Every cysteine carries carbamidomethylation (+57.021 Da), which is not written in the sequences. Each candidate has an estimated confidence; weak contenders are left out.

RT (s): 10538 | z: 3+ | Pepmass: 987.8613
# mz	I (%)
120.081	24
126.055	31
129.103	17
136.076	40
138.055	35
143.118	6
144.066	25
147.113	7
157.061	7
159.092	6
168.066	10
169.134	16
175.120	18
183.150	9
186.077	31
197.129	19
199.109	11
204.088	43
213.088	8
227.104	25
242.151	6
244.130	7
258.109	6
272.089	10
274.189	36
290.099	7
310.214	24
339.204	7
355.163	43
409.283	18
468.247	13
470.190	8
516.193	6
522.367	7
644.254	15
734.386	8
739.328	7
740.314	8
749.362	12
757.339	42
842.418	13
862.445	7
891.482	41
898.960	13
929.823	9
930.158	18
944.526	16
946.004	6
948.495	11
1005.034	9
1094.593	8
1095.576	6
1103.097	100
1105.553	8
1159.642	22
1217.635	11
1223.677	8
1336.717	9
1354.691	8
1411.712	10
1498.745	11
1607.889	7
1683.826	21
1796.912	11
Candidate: SSDPEQLPVLVIGQSGHLNQLSWSDVR (confident)
Molecular formula: C129H205N37O43
Theoretical neutral mass: 2960.4992 Da
Bond coverage: 17 of 26
Observed mass: 2960.562 Da
Fragment matches: 175.12 = y1, 274.19 = y2, 749.36 = y6, 862.45 = y7, 1217.64 = y10, 1354.69 = y11, 1411.71 = y12, 1498.75 = y13, 1683.83 = y15, 842.42 = y15^2, 1796.91 = y16, 898.96 = y16^2, 948.50 = y17^2, 1005.03 = y18^2, 1103.10 = y20^2, 1159.64 = y21^2, 1223.68 = y22^2, 1336.72 = y24^2, 891.48 = y24^3, 929.82 = y25^3, 290.10 = b3, 516.19 = b5, 644.25 = b6, 757.34 = b7, 1094.59 = y20-17^2, 157.06 = b2-18, 272.09 = b3-18, 739.33 = b7-18, 740.31 = b7-17, 169.13 = int. PV-28, 197.13 = int. PV, 199.11 = int. PE-28, 213.09 = int. DP, 227.10 = int. PE, 242.15 = int. QL, 258.11 = int. EQ, 310.21 = int. LPV, 339.20 = int. QLP, 355.16 = int. PEQ, 409.28 = int. PVLV, 468.25 = int. PEQL, 470.19 = int. DPEQ, 522.37 = int. PVLVI, 159.09 = W immonium, 930.16 = y25^3 M+1

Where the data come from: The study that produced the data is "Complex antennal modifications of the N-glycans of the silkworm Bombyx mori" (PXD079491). Organism of origin: Bombyx mori. Experimental condition: extract: HILIC glycopeptide enrichment, trypsin in-solution digest. Proteolysis: trypsin. MS instrument: Q Exactive HF | fragmentation: HCD.